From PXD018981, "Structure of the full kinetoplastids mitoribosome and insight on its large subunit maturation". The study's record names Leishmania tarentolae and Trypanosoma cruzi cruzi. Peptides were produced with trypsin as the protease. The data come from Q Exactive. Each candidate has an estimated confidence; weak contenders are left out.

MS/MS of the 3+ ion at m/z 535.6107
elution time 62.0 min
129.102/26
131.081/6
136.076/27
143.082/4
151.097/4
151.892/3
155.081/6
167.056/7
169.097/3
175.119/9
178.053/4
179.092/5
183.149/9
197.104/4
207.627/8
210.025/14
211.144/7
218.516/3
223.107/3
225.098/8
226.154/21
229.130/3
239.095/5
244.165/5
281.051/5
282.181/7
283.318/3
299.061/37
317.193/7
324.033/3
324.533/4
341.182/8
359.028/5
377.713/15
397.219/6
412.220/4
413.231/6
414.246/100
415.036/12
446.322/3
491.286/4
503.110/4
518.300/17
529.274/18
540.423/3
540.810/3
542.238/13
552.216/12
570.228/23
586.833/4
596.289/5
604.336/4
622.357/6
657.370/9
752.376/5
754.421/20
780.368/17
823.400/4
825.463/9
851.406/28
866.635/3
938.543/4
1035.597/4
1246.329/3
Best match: [Gln->pyro-Glu]-QAYSHPLAPKDPAAR
Certainty: 99%
PTMs: cyclisation to pyroglutamate on the N-terminus
Matched intensity: 71%
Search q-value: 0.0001
Precursor neutral mass: 1603.810 Da
Residues whose order the peaks leave open: Q1-S4
Peak identities: 136.076 (Imm-Y), 143.082 (int AA), 155.081 (a2), 169.097 (int AP), 175.119 (y1), 183.149 (int PL-CO), 197.104 (int SH-CO), 207.627 (y4++), 211.144 (int PL), 225.098 (int SH), 226.154 (int PK), 229.130 (y2-NH3), 282.181 (int PLA), 317.193 (y3), 341.182 (int PKD), 377.713 (y7++), 397.219 (y4-NH3), 412.220 (int APKD), 413.231 (y8++), 414.246 (y4), 518.300 (y10++), 529.274 (y5), 542.238 (a5), 552.216 (b5-H2O), 570.228 (b5), 586.833 (y11++), 596.289 (b11++), 622.357 (int PLAPKD), 657.370 (y6), 752.376 (a7), 754.421 (y7), 780.368 (b7), 825.463 (y8), 851.406 (b8), 938.543 (y9), 1035.597 (y10)